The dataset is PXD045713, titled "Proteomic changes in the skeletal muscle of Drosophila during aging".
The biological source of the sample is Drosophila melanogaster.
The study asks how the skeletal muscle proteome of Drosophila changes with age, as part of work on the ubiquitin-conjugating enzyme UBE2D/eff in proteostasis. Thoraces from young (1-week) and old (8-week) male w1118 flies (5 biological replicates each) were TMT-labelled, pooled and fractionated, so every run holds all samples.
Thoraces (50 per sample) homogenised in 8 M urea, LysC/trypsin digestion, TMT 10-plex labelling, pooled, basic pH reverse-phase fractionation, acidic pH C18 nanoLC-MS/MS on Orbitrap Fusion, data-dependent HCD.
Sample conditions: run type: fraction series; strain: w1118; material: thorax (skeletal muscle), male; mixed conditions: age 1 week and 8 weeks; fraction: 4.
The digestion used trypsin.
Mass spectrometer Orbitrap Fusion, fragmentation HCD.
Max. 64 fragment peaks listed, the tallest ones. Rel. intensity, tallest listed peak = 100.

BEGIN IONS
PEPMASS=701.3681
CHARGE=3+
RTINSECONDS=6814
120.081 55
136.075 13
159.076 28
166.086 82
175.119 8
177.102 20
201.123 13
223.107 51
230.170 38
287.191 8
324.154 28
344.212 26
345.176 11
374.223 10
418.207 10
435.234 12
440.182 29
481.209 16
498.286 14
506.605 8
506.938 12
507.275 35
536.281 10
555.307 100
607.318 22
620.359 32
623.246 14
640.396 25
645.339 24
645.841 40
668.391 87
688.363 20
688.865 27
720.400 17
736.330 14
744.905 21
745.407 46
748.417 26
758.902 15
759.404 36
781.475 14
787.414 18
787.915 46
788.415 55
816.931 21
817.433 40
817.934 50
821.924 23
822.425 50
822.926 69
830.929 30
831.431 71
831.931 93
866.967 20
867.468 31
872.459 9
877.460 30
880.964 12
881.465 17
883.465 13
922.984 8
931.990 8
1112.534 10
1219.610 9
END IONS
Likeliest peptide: [TMT6plex]-NYLQELNDYLATPYR [90%]
Mods: a TMT 6/10/11-plex tag on the N-terminus; Theoretical neutral mass: 2101.0683 Da; Precursor error: +6.7 ppm; Intensity explained: 17%; Precursor neutral mass: 2101.082 Da; Residues whose order the peaks leave open: N7-D8, P13-Y14
Fragment assignments: 136.075 -> imm(Y), 175.119 -> y1, 230.170 -> cleaved tag, 344.212 -> b1, 418.207 -> y3-NH3, 435.234 -> y3, 507.275 -> b2, 536.281 -> y4, 607.318 -> y5, 620.359 -> b3, 720.400 -> y6, 748.417 -> b4, 877.460 -> b5, 883.465 -> y7, 1112.534 -> y9, 1219.610 -> b8